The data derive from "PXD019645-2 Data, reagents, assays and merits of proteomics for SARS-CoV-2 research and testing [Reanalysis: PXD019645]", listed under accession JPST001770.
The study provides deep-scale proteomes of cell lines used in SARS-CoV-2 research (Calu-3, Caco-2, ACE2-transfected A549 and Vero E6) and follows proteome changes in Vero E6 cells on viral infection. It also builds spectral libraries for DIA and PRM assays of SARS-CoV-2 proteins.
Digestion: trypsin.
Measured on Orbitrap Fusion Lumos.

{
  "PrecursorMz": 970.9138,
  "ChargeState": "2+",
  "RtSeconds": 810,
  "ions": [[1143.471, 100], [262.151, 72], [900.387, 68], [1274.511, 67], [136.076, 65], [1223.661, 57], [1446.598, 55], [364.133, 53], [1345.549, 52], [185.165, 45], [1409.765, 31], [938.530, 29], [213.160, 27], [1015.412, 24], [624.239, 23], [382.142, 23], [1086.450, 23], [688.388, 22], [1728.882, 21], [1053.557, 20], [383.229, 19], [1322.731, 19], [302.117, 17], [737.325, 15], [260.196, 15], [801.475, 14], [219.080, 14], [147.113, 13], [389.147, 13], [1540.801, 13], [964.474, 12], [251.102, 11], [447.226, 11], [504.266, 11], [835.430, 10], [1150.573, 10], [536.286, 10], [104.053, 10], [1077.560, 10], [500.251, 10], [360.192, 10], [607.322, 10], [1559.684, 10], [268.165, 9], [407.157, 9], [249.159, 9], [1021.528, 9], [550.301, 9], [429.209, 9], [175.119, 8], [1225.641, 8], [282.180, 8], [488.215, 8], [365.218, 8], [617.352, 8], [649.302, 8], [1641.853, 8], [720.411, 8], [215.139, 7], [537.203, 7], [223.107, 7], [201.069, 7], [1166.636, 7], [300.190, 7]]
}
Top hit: MSYLTAMGADYLSC(+57.02)DSR
Reliability: almost certain
Other possibilities: none
Mods: carbamidomethylation on C14
Backbone bonds with an ion: 14 of 16
Neutral mass: 1939.813 Da
Fragment matches: immonium M at 104.05; immonium Y at 136.08; y1 at 175.12; b2-H2O at 201.07; LT internal at 215.14; b2 at 219.08; SY-CO internal at 223.11; SY internal at 251.10; y2 at 262.15; b3-H2O at 364.13; b3 at 382.14; GADY internal at 407.16; y4 at 537.20; y5 at 624.24; b6-H2O at 649.30; y6 at 737.33; y7 at 900.39; y8 at 1015.41; y9 at 1086.45; y10 at 1143.47; y11 at 1274.51; y12 at 1345.55; y13 at 1446.60; y14 at 1559.68